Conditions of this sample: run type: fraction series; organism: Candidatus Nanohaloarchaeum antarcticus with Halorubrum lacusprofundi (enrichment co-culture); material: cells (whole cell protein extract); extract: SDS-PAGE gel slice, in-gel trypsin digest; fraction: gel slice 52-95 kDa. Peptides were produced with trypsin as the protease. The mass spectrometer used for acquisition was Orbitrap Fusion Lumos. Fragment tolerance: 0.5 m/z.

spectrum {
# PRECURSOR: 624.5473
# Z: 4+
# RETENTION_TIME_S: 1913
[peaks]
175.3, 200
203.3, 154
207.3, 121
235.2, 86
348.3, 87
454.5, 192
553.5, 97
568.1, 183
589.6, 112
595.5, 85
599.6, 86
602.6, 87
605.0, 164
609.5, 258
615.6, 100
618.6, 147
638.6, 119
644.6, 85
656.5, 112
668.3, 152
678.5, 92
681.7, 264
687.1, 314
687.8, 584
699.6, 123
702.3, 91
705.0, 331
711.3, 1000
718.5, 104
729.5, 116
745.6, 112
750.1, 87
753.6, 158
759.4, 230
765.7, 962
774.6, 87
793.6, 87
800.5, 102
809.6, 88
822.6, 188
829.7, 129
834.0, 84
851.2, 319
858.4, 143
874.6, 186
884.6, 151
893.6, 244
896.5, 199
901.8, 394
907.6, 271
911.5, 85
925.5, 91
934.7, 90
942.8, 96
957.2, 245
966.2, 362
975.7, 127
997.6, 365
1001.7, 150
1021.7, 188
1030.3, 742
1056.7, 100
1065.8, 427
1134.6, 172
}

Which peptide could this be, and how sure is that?
TTYAGAETGHQMLHTMYEQVVK
Est. probability: 0.99

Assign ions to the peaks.
765.7 is y6, 1030.3 is y18++, 1065.8 is y19++, 901.8 is y15++, 997.6 is y8, 966.2 is y16++, 851.2 is y14++, 687.1 is y18+++, 896.5 is y7, 822.6 is y13++, 1134.6 is y9, 203.3 is b2, 668.3 is y17+++, 1001.7 is y17++, 800.5 is b15++, 750.1 is b14++, 644.6 is y16+++

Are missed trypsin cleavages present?
There are none.

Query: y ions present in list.
y6, y7, y8, y9, y13, y14, y15, y16, y17, y18 and y19.